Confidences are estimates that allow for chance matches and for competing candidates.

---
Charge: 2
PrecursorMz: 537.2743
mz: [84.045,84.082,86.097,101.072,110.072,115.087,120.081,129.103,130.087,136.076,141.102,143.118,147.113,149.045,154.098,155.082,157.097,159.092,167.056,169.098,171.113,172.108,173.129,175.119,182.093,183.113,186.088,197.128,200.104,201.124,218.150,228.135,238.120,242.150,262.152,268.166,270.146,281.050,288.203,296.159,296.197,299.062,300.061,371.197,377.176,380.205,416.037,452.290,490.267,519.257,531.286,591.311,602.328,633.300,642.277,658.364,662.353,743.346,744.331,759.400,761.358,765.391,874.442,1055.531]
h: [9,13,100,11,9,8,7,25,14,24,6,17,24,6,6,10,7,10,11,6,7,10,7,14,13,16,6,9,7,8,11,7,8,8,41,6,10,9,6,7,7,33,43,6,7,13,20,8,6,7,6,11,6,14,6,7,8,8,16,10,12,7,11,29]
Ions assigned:
147.113  y1
218.150  y2
519.257  y4
633.300  y5
761.358  y6
874.442  y7
200.104  b2
129.103  y1-H2O
130.087  y1-NH3
201.124  y2-NH3
743.346  y6-H2O
744.331  y6-NH3
182.093  b2-H2O
296.159  b3-NH3
101.072  a1
172.108  a2
84.045  imm. Q-NH3
84.082  imm. K-NH3
86.097  imm. L/I
159.092  imm. W
Proposed peptide: QAIQNS[Formyl]WAK - highly likely, 85%
Modified residues: formylation on S6
Chemical formula: C47H72N14O15
Calculated mass: 1072.5302 Da
Matched intensity: 40%
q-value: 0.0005
From protein: Biotin carboxylase (SMACR_09567, A0A8S8ZG96)
Position in protein: 1538-1546
Taxon: Sordaria macrospora

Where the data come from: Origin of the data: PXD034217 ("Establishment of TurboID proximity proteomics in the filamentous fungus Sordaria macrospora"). Sample: Sordaria macrospora. Sample conditions: material: mycelium; medium: Sordaria Westergaard's medium with 50 nM biotin and 40 mg/L arginine; time: 4 days growth; treatment: biotin boost 10 µM, 30 min; extract: biotin affinity purification (Strep-Tactin). Peptides were generated by digestion with trypsin. The instrument used was Q Exactive HF. Charge deconvolution was applied to those fragments whose charge was readable.